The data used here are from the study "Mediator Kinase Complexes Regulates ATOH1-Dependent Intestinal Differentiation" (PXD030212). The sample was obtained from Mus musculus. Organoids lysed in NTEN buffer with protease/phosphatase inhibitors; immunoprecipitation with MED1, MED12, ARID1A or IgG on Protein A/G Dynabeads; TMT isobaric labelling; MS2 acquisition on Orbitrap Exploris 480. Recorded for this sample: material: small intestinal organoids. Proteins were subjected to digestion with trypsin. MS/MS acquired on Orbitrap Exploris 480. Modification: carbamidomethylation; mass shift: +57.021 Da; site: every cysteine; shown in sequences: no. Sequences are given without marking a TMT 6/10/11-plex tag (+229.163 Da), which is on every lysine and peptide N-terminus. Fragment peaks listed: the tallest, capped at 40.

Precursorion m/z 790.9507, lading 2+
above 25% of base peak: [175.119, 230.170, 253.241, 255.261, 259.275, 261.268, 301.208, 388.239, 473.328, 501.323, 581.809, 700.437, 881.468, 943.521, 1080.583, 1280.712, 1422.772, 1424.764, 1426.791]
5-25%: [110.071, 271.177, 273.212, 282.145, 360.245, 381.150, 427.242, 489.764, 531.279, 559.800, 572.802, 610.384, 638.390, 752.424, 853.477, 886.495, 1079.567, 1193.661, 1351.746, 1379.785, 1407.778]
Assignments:
- 175.119: y1 +R
- 700.437: y6
- 886.495: y8 +GE
- 943.521: y9 +G
- 1080.583: y10 +H
- 1193.661: y11 +L
- 301.208: b1 +A
- 388.239: b2 +S
- 501.323: b3 +L
- 638.390: b4 +H
- 752.424: b6 +GG
- 881.468: b7 +E
- 489.764: b8 2+ +P
- 1079.567: b9 +T
- 271.177: y2-NH3
- 531.279: b9-H2O 2+
- 581.809: b10-H2O 2+
- 273.212: a1
- 360.245: a2
- 473.328: a3
- 610.384: a4
- 853.477: a7
- 381.150: internal HGGE
- 110.071: imm(H)
- 230.170: cleaved tag
Proposed sequence: ASLHGGEPTTIIR
How sure: 99%
Chemical formula: C66[13C]4H118N19[15N]O21; Calculated monoisotopic mass: 1579.8885 Da; Error: -1.0 ppm; Bonds covered: 10 of 12; Protein: Nidogen-1 (Nid1, P10493); Taxon: Mus musculus; Measured neutral mass: 1579.887 Da; Residues whose order the peaks leave open: T10-I12